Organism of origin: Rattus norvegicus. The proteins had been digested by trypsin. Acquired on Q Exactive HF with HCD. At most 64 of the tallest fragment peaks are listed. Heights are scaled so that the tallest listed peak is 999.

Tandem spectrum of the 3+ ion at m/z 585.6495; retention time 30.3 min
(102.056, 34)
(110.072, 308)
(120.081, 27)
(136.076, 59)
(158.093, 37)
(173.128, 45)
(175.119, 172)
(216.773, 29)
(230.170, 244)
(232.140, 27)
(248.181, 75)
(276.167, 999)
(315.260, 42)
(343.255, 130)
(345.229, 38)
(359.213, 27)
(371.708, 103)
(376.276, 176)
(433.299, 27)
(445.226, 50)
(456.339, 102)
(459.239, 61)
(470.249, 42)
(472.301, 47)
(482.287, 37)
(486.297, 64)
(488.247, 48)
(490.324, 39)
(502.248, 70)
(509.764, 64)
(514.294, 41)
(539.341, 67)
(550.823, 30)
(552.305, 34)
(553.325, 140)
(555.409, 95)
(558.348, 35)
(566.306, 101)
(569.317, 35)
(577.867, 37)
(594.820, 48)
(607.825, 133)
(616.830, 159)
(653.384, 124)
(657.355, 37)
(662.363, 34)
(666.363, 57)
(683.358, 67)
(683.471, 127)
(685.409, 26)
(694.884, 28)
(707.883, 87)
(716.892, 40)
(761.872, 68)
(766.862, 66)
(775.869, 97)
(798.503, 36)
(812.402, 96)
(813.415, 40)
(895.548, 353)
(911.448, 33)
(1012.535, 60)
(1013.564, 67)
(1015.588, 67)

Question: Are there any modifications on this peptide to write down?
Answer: Yes, the peptide carries a TMT 6/10/11-plex tag on the N-terminus, oxidation on M5 and a TMT 6/10/11-plex tag on K10.

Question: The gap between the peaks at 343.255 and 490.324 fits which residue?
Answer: A difference of 147.069 is observed; it matches phenylalanine (F), residue mass 147.068.

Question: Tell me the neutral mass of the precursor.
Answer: It comes to 1753.927 Da, via (m/z − 1.00728) × 3.

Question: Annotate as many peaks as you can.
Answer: y1 +K[TMT6plex] (376.28), y2 +Y (539.34), y3 +N (653.38), b1 +[TMT6plex]-I (343.26), b2 +F (490.32), b4^2 +HD (371.71), b5^2 +M[Oxidation] (445.23), b6^2 +N (502.25), a1 (315.26), H immonium (110.07), F immonium (120.08), Y immonium (136.08), whole tag (230.17)

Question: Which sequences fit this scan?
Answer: [TMT6plex]-IFHDM[Oxidation]NVNYK[TMT6plex] [very strong, 99%]

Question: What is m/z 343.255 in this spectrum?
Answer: That peak, m/z 343.255, is b1: the first residue (I), charge 1+.

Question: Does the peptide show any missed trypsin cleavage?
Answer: No missed cleavages.

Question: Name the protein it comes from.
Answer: Glutaredoxin-2, mitochondrial (Glrx2, Q6AXW1), residues 79 to 88.